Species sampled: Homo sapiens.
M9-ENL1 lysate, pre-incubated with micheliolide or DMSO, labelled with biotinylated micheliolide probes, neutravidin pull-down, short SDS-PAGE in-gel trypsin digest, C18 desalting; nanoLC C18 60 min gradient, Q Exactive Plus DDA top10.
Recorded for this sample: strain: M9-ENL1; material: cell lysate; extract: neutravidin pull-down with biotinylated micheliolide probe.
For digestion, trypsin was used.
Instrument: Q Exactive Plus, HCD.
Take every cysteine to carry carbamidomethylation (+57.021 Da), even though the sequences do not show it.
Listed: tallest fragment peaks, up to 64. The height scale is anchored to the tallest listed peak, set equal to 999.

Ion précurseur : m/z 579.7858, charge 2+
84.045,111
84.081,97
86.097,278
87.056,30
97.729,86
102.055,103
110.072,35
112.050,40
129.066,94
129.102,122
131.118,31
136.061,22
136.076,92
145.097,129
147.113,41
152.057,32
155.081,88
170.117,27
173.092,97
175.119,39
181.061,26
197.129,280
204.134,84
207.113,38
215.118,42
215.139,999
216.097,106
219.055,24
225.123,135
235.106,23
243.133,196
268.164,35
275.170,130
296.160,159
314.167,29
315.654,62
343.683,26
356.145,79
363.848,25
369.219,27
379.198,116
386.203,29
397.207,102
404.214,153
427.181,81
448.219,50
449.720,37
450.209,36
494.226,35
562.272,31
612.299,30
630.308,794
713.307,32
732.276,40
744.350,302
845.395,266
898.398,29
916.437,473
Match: EIATNPEEAGK
Confidence: almost certain, 99%
Other contenders: none in contention
Molecular formula: C48H79N13O20; Calculated mass: 1157.5564 Da; Precursor mass error: +0.5 ppm; Share of listed intensity explained: 81%; From protein: Rho GTPase-activating protein 25 (ARHGAP25, P42331); Residues: 99-109; Taxon: Homo sapiens; Observed mass: 1157.557 Da
Peak annotations:
- E-H2O immonium, 84.045
- K-NH3 immonium, 84.081
- L/I immonium, 86.097
- N immonium, 87.056
- a(1), 102.055
- internal-AG, 129.066
- y(1)-H2O, 129.102
- internal-AT-CO, 145.097
- y(1), 147.113
- internal-AT-H2O, 155.081
- internal-AT, 173.092
- y(2), 204.134
- a(2), 215.139
- internal-TN, 216.097
- b(2)-H2O, 225.123
- b(2), 243.133
- y(3), 275.170
- b(3)-H2O, 296.160
- b(3), 314.167
- y(6)^2+, 315.654
- internal-PEE, 356.145
- y(4)-H2O, 386.203
- b(4)-H2O, 397.207
- y(4), 404.214
- internal-PEEA, 427.181
- y(9)-H2O^2+, 449.720
- y(9)-NH3^2+, 450.209
- y(6)-H2O, 612.299
- y(6), 630.308
- y(7), 744.350
- y(8), 845.395
- y(9), 916.437